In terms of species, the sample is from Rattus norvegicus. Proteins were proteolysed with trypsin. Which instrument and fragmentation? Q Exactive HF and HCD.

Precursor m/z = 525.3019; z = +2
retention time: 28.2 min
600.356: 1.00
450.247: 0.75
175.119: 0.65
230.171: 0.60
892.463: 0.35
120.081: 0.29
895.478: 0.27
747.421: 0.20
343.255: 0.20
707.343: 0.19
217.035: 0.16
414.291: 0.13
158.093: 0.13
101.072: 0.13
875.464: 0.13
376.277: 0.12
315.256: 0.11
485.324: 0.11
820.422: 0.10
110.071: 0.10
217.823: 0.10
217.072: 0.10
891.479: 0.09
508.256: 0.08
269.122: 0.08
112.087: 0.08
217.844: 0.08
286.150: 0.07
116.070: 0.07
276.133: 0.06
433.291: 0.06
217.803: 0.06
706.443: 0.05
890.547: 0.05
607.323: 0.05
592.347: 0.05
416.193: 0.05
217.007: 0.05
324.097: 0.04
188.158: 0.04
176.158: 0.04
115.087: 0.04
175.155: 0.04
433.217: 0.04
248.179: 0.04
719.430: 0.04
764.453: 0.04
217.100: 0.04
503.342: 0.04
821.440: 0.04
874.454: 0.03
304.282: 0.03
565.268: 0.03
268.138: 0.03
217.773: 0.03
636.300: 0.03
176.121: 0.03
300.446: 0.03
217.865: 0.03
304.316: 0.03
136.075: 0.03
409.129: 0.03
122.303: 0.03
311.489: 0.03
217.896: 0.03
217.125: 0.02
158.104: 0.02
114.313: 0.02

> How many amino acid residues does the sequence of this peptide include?
Number of residues: 7.

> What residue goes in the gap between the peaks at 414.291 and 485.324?
Gap of 71.033 observed, consistent with residue mass 71.037 for alanine (A).

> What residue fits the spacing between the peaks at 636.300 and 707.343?
The residue mass of alanine (A) is 71.037, which matches the gap of 71.043.

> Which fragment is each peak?
175.12: y1 +R, 450.25: y3 +FQ, 565.27: y4 +D, 636.30: y5 +A, 707.34: y6 +A, 343.26: b1 +(+229.16)-L, 414.29: b2 +A, 485.32: b3 +A, 600.36: b4 +D, 747.42: b5 +F, 158.09: y1-NH3, 286.15: y2-NH3, 433.22: y3-NH3, 315.26: a1, 719.43: a5, 276.13: internal-FQ, 101.07: imm(Q), 112.09: imm(R-NH3), 120.08: imm(F), 230.17: intact tag, 176.12: y1 isotope

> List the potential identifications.
(+229.16)-LAADFQR (99%)

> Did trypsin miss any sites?
Missed cleavages: none.

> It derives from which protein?
E3 UFM1-protein ligase 1 (Ufl1, B2GV24), residues 11 to 17.